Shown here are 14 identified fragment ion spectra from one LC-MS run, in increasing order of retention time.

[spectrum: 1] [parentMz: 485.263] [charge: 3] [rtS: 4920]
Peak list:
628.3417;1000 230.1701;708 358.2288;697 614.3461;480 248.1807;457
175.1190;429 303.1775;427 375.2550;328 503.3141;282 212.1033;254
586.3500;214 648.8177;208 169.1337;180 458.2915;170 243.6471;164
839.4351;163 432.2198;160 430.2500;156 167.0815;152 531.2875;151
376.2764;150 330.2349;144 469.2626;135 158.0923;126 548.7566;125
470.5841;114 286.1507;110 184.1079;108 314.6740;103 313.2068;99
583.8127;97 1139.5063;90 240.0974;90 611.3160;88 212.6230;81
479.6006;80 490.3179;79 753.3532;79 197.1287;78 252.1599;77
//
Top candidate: (+229.16)-QQQPNPVEQR picked at isotope +1
Match probability: 0.99
Other candidates: none in contention
PTMs: a TMT 6/10/11-plex tag on the N-terminus; Elemental formula: C58[13C]4H102N19[15N]O20; Stretches of unproven order: P4-N5
Ion assignments:
158.0923  y1-17
169.1337  internal PV-28
175.1190  y1
184.1079  internal PN-28
197.1287  internal PV
212.1033  internal PN
230.1701  whole tag
286.1507  y2-17
303.1775  y2
314.6740  y5^2+
330.2349  a1
358.2288  b1
432.2198  y3
458.2915  a2
469.2626  b2-17
531.2875  y4
586.3500  a3
611.3160  y5-17
614.3461  b3
628.3417  y5
839.4351  y7

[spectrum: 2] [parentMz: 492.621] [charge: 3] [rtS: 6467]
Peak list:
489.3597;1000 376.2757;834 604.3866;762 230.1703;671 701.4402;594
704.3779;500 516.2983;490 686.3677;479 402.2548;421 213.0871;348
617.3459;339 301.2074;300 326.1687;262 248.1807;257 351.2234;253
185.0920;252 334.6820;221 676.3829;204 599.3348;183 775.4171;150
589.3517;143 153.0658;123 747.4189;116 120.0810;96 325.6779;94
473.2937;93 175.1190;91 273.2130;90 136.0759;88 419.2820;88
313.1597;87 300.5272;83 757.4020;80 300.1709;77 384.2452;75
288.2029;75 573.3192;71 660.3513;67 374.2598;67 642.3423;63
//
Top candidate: (+229.16)-ATNTSAPDLK(+229.16)
Match probability: 0.99
Other candidates: none in contention
PTMs: a TMT 6/10/11-plex tag on the N-terminus and a TMT 6/10/11-plex tag on K10; Elemental formula: C58[13C]8H112N14[15N]2O21; Stretches of unproven order: none
Ion assignments:
185.0920  internal PD-28
213.0871  internal PD
230.1703  whole tag
273.2130  a1
301.2074  b1
326.1687  internal PDL
351.2234  y4^2+
374.2598  a2
376.2757  y1
384.2452  b2-18
402.2548  b2
489.3597  y2
516.2983  b3
589.3517  a4
599.3348  b4-18
604.3866  y3
617.3459  b4
676.3829  a5
686.3677  b5-18
701.4402  y4
704.3779  b5
747.4189  a6
757.4020  b6-18
775.4171  b6

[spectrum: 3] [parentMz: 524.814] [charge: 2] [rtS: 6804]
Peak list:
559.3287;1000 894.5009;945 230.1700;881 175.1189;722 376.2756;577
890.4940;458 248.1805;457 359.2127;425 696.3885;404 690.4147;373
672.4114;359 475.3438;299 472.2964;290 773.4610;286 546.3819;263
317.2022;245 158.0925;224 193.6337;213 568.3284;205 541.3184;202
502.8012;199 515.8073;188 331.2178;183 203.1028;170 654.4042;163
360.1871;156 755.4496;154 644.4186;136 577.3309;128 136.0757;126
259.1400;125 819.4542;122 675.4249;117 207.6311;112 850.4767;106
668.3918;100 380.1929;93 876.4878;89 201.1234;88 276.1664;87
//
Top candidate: (+229.16)-ELSITTR
Match probability: 0.99
Other candidates: none in contention
PTMs: a TMT 6/10/11-plex tag on the N-terminus; Elemental formula: C42[13C]4H82N11[15N]O15; Stretches of unproven order: none
Ion assignments:
158.0925  y1-17
175.1189  y1
201.1234  internal LS
203.1028  internal TT
230.1700  whole tag
259.1400  y2-17
276.1664  y2
331.2178  a1
359.2127  b1
360.1871  y3-17
472.2964  b2
515.8073  prec-18^2+
541.3184  b3-18
559.3287  b3
577.3309  y5
644.4186  a4
654.4042  b4-18
672.4114  b4
690.4147  y6
755.4496  b5-18
773.4610  b5

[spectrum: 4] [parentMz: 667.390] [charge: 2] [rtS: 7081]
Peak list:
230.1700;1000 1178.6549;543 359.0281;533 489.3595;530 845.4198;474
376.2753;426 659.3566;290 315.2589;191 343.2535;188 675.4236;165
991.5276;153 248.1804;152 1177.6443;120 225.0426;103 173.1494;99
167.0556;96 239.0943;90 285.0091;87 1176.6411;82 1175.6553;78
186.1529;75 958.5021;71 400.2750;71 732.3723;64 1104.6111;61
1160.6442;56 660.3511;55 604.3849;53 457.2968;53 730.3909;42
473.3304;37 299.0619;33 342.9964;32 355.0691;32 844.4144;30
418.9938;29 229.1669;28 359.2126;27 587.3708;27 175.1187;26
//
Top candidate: (+229.16)-IGGSDADIK(+229.16)
Match probability: 0.99
Other candidates: none in contention
PTMs: a TMT 6/10/11-plex tag on the N-terminus and a TMT 6/10/11-plex tag on K9; Elemental formula: C52[13C]8H102N12[15N]2O19; Stretches of unproven order: S4-D5
Ion assignments:
230.1700  whole tag
315.2589  a1
343.2535  b1
376.2753  y1
400.2750  b2
457.2968  b3
489.3595  y2
604.3849  y3
659.3566  b5
675.4236  y4
730.3909  b6
845.4198  b7
958.5021  b8
991.5276  y8

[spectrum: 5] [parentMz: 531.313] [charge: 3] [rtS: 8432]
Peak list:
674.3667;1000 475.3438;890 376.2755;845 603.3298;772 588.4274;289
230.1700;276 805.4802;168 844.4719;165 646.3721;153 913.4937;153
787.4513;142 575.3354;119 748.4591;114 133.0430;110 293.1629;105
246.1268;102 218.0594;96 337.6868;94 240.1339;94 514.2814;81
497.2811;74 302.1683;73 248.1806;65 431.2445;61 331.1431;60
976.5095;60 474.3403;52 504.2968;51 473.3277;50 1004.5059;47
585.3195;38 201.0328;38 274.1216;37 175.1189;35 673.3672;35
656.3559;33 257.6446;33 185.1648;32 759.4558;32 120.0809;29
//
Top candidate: (+229.16)-SGGTAALGC(+57.02)LVK(+229.16)
Match probability: 0.99
Other candidates: none in contention
PTMs: a TMT 6/10/11-plex tag on the N-terminus, carbamidomethylation on C9 and a TMT 6/10/11-plex tag on K12; Elemental formula: C63[13C]8H124N16[15N]2O20S; Stretches of unproven order: S1-G3, T4-A5
Ion assignments:
133.0430  immonium C(cam)
218.0594  internal GC(+57.02)
230.1700  whole tag
246.1268  internal C(+57.02)L-28
274.1216  internal C(+57.02)L
331.1431  internal LGC(+57.02)
376.2755  y1
431.2445  b3
475.3438  y2
514.2814  b4-18
575.3354  a5
585.3195  b5-18
588.4274  y3
603.3298  b5
646.3721  a6
656.3559  b6-18
674.3667  b6
748.4591  y4
759.4558  a7
787.4513  b7
805.4802  y5
844.4719  b8
976.5095  a9
1004.5059  b9

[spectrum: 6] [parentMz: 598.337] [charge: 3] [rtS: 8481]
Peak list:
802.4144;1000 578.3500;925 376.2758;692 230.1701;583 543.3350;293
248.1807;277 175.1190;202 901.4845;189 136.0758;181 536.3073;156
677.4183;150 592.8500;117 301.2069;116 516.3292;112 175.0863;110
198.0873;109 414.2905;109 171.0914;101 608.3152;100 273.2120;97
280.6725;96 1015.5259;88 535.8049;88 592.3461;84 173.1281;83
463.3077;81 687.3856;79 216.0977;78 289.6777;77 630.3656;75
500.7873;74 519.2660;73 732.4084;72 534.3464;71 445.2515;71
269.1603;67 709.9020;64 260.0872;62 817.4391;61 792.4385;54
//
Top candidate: (+229.16)-ALESGDVNTVW(+15.99)K(+229.16)
Match probability: 0.90
Other candidates: none in contention
PTMs: a TMT 6/10/11-plex tag on the N-terminus, oxidation on W11 and a TMT 6/10/11-plex tag on K12; Elemental formula: C74[13C]8H131N17[15N]2O25; Stretches of unproven order: none
Ion assignments:
198.0873  internal NT-18
216.0977  internal NT
230.1701  whole tag
260.0872  internal SGD
273.2120  a1
289.6777  y2^2+
301.2069  b1
376.2758  y1
414.2905  b2
543.3350  b3
578.3500  y2
630.3656  b4
677.4183  y3
687.3856  b5
802.4144  b6
901.4845  b7
1015.5259  b8

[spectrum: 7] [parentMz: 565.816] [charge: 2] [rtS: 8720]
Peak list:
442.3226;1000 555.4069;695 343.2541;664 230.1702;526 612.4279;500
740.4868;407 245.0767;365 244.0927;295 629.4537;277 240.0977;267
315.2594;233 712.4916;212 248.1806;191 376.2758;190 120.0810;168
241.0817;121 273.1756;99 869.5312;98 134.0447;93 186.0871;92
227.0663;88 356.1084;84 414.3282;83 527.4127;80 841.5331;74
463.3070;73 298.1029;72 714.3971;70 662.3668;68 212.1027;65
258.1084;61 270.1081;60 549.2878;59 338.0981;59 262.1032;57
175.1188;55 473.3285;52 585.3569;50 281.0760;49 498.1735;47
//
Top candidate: (+229.16)-IVLGQEQD
Match probability: 0.90
Other candidates: (+229.16)-LVLGQEQD (prob. 0.05)
The I/L forms fit the peaks equally well.
PTMs: a TMT 6/10/11-plex tag on the N-terminus; Elemental formula: C46[13C]4H84N11[15N]O17; Stretches of unproven order: none
Ion assignments under the best match:
134.0447  y1
186.0871  internal GQ
230.1702  whole tag
240.0977  internal QE-18
244.0927  y2-18
245.0767  y2-17
258.1084  internal QE
262.1032  y2
315.2594  a1
343.2541  b1
414.3282  a2
442.3226  b2
527.4127  a3
555.4069  b3
612.4279  b4
712.4916  a5
740.4868  b5
841.5331  a6
869.5312  b6

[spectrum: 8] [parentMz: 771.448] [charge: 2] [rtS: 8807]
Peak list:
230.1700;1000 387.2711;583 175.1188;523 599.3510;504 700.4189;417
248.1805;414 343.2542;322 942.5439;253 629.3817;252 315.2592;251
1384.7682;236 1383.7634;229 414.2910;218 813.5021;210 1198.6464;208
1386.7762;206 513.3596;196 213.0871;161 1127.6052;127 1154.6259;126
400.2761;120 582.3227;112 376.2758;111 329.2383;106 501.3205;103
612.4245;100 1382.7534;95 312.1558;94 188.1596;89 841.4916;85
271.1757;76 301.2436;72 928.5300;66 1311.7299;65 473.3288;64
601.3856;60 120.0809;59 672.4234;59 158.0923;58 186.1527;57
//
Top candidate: (+229.16)-LASQAIEPDVLR picked at isotope +1
Match probability: 0.99
Other candidates: none in contention
PTMs: a TMT 6/10/11-plex tag on the N-terminus; Elemental formula: C65[13C]4H118N17[15N]O21; Stretches of unproven order: P8-D9, V10-L11
Ion assignments:
158.0923  y1-17
175.1188  y1
213.0871  internal PD
230.1700  whole tag
271.1757  y2-17
312.1558  internal PDV
315.2592  a1
343.2542  b1
387.2711  y3
414.2910  b2
473.3288  a3
501.3205  b3
582.3227  y5-17
599.3510  y5
601.3856  a4
629.3817  b4
672.4234  a5
700.4189  b5
813.5021  b6
942.5439  b7
1127.6052  y10
1154.6259  b9
1198.6464  y11

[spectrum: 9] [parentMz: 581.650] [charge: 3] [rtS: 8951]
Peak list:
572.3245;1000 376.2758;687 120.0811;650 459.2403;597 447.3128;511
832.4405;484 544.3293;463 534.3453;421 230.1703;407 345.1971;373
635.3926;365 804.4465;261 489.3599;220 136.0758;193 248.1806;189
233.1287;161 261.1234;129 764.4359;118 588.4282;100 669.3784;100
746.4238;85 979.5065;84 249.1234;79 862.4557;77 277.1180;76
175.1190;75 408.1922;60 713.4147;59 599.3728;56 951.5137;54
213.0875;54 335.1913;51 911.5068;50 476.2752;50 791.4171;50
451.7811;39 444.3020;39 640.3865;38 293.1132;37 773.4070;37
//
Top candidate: (+229.16)-N(+0.98)NIPYFETSAK(+229.16)
Match probability: 0.98
Other candidates: none in contention
PTMs: a TMT 6/10/11-plex tag on the N-terminus, deamidation on N1 and a TMT 6/10/11-plex tag on K11; Elemental formula: C74[13C]8H125N15[15N]2O24; Stretches of unproven order: none
Ion assignments:
120.0811  immonium F
136.0758  immonium Y
230.1703  whole tag
233.1287  internal PY-28
249.1234  internal FE-28
261.1234  internal PY
277.1180  internal FE
345.1971  b1
376.2758  y1
408.1922  internal PYF
447.3128  y2
459.2403  b2
534.3453  y3
544.3293  a3
572.3245  b3
635.3926  y4
669.3784  b4
746.4238  y5-18
764.4359  y5
804.4465  a5
832.4405  b5
911.5068  y6
951.5137  a6
979.5065  b6

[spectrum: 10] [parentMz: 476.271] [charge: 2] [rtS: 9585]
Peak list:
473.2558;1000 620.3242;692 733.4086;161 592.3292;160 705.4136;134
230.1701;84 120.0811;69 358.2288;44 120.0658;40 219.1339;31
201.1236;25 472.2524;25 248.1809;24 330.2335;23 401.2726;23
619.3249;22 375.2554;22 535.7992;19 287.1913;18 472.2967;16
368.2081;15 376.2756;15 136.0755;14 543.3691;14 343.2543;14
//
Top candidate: (+229.16)-GADFLVT
Match probability: 0.99
Other candidates: none in contention
PTMs: a TMT 6/10/11-plex tag on the N-terminus; Elemental formula: C41[13C]4H71N8[15N]O13; Stretches of unproven order: none
Ion assignments:
120.0658  y1
120.0811  immonium F
201.1236  y2-18
219.1339  y2
230.1701  whole tag
287.1913  b1
330.2335  a2
358.2288  b2
473.2558  b3
592.3292  a4
620.3242  b4
705.4136  a5
733.4086  b5

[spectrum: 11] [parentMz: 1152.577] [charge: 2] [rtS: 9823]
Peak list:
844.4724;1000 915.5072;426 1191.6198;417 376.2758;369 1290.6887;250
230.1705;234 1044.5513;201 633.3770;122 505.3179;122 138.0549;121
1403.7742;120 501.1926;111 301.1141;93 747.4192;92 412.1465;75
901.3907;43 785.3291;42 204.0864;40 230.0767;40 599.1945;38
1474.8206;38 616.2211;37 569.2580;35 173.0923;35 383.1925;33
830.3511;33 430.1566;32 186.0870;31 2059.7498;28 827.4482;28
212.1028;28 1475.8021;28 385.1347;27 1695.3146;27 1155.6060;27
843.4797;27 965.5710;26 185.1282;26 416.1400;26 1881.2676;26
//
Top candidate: AEDNADTLALVFEAPNQEK(+229.16)
Match probability: 0.99
Other candidates: none in contention
PTMs: a TMT 6/10/11-plex tag on K19; Elemental formula: C97[13C]4H159N24[15N]O36; Stretches of unproven order: A1-N4, T7-L8
Ion assignments:
173.0923  a2
185.1282  internal LA
186.0870  internal NA
212.1028  internal PN
230.0767  internal DN
230.1705  whole tag
301.1141  internal DNA
376.2758  y1
412.1465  b4-18
416.1400  internal DNAD
430.1566  b4
501.1926  b5
505.3179  y2
599.1945  b6-17
616.2211  b6
633.3770  y3
747.4192  y4
827.4482  y5-17
830.3511  b8
844.4724  y5
901.3907  b9
915.5072  y6
1044.5513  y7
1191.6198  y8
1290.6887  y9
1403.7742  y10
1474.8206  y11

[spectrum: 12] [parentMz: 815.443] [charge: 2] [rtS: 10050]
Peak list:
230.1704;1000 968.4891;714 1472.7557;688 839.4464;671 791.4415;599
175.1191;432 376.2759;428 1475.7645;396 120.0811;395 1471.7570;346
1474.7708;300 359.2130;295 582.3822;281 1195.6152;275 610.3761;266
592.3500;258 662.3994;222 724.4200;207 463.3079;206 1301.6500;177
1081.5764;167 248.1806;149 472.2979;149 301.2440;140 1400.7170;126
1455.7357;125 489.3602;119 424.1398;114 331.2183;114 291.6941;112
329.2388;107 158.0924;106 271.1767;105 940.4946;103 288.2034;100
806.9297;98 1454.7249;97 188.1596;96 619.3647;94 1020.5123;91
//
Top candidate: (+229.16)-VD(-18.01)ALNDEINFLR
Match probability: 0.85
Other candidates: something unlisted (prob. 0.15)
PTMs: a TMT 6/10/11-plex tag on the N-terminus and dehydration on D2; Elemental formula: C70[13C]4H117N18[15N]O22; Stretches of unproven order: D2-L4
Ion assignments:
120.0811  immonium F
158.0924  y1-17
175.1191  y1
230.1704  whole tag
271.1767  y2-17
288.2034  y2
301.2440  a1
329.2388  b1
582.3822  a4
610.3761  b4
662.3994  y5
724.4200  b5
791.4415  y6
806.9297  prec-17^2+
839.4464  b6
940.4946  a7
968.4891  b7
1020.5123  y8
1081.5764  b8
1195.6152  b9
1301.6500  y11

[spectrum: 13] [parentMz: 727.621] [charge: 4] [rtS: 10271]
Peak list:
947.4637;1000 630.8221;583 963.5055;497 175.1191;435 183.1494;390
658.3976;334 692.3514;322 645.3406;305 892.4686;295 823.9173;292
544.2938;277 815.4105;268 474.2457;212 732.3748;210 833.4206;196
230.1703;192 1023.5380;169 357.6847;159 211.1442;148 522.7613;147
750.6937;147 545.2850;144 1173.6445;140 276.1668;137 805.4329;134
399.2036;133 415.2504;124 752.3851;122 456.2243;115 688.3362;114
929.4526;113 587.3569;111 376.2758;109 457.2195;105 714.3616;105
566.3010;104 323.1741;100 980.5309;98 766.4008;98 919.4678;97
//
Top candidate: (+229.16)-SLLDTLREVC(+57.02)DDERDC(+57.02)IAVLER picked at isotope +1
Match probability: 0.90
Other candidates: none in contention
PTMs: a TMT 6/10/11-plex tag on the N-terminus, carbamidomethylation on C10 and carbamidomethylation on C16; Elemental formula: C117[13C]4H205N34[15N]O43S2; Stretches of unproven order: S1-D4, T5-D11, R14-I17, A18-E21
Ion assignments:
175.1191  y1
230.1703  whole tag
566.3010  y9^2+
587.3569  y5
630.8221  y10^2+
658.3976  b4
688.3362  y11^2+
766.4008  b11^2+
815.4105  b12-17^2+
823.9173  b12^2+

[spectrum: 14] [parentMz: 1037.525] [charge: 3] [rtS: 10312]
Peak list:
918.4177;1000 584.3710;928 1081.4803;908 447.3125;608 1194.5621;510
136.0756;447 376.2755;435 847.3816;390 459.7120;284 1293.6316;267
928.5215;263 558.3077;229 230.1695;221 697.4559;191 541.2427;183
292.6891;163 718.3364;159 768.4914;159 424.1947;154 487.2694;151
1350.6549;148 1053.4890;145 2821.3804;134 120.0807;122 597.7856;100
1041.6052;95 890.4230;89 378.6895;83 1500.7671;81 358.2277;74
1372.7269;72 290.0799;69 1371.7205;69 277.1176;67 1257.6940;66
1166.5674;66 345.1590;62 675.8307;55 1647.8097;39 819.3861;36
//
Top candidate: (+229.16)-QEAC(+57.02)EAYLVGLFEDTNLC(+57.02)AIHAK(+229.16)
Match probability: 0.99
Other candidates: none in contention
PTMs: a TMT 6/10/11-plex tag on the N-terminus, carbamidomethylation on C4, carbamidomethylation on C18 and a TMT 6/10/11-plex tag on K23; Elemental formula: C131[13C]8H218N32[15N]2O42S2; Stretches of unproven order: L11-F12, D14-N16
Ion assignments:
120.0807  immonium F
136.0756  immonium Y
230.1695  whole tag
277.1176  internal FE
290.0799  internal C(+57.02)E
292.6891  y3^2+
345.1590  internal LC(+57.02)A
358.2277  b1
376.2755  y1
447.3125  y2
487.2694  b2
558.3077  b3
584.3710  y3
697.4559  y4
718.3364  b4
768.4914  y5
819.3861  a5
847.3816  b5
890.4230  a6
918.4177  b6
928.5215  y6
1041.6052  y7
1053.4890  a7
1081.4803  b7
1166.5674  a8
1194.5621  b8
1293.6316  b9
1350.6549  b10
1371.7205  y10
1372.7269  y10 isotope
1500.7671  y11

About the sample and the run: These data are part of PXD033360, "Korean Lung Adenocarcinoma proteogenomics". The sample derives from Homo sapiens. Conditions of this sample: material: lung tissue; clinical group: never-smoker lung adenocarcinoma without EGFR or ALK alteration; extract: tryptic peptides, high-pH reversed-phase fraction, global proteome; fraction: 13. Cleavage enzyme: trypsin. These are HCD spectra acquired on Q Exactive.